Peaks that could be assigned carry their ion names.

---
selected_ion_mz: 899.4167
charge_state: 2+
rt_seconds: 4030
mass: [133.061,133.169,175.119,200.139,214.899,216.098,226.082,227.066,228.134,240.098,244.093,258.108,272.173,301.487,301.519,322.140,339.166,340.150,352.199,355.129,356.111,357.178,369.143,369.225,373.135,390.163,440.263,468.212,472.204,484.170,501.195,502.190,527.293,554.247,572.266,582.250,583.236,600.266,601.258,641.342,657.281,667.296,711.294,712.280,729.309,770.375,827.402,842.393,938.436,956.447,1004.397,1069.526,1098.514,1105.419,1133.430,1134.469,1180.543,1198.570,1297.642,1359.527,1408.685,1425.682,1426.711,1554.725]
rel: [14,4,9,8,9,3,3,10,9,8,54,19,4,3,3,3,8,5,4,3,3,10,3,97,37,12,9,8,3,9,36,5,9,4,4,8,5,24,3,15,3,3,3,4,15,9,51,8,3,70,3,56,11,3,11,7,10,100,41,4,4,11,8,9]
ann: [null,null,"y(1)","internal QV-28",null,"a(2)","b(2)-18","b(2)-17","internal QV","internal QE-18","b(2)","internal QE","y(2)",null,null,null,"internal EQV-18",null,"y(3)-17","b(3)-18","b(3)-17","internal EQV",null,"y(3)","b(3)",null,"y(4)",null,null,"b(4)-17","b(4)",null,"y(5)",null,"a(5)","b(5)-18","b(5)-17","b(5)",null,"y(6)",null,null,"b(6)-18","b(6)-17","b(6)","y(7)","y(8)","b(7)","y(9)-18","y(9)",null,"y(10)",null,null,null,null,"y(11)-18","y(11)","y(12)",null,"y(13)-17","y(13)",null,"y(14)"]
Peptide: DQEQVEIEGENSAPPR
How sure: confident
Lower-ranked matches: none close
PTMs: none; Chemical formula: C73H116N22O31; Mass error: +0.6 ppm; Matched intensity: 86%; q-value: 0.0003; From protein: DET1- and DDB1-associated protein 1 (DDA1, Q5ZK14); Position in protein: 73-88; Neutral mass: 1796.819 Da; Stretches of unproven order: D1-Q2

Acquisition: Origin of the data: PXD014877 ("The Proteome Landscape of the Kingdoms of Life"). Recorded for this sample: organism: Gallus gallus; fraction: high-pH fraction 7. Proteins were cut into peptides with trypsin. Acquired on Q Exactive with HCD.